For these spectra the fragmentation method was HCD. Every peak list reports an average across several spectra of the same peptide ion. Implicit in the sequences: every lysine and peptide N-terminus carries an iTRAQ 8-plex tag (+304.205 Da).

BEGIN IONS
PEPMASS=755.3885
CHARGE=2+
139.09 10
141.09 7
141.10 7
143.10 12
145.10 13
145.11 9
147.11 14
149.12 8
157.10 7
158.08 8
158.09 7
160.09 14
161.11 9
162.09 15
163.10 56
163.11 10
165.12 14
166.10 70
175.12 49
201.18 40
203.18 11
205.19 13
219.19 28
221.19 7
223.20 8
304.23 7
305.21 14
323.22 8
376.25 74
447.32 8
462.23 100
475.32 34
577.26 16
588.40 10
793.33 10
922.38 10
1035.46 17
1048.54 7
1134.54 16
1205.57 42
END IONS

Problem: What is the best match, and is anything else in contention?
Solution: {"AVIESEN[+0.9840]SAER": "very high, 99%"}

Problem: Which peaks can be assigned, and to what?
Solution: [(175.12, "y1+"), (462.23, "y4+"), (577.26, "y5+"), (793.33, "y7+"), (922.38, "y8+"), (1035.46, "y9+"), (1134.54, "y10+"), (376.25, "b1+"), (475.32, "b2+"), (588.40, "b3+"), (1048.54, "b7+"), (158.09, "y1-NH3+"), (447.32, "a2+"), (305.21, "intact tag")]

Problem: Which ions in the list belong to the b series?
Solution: b1, b2, b3 and b7.

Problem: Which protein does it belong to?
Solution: Small ribosomal subunit protein bS1 (rpsA, P0AG67), residues 172 to 182.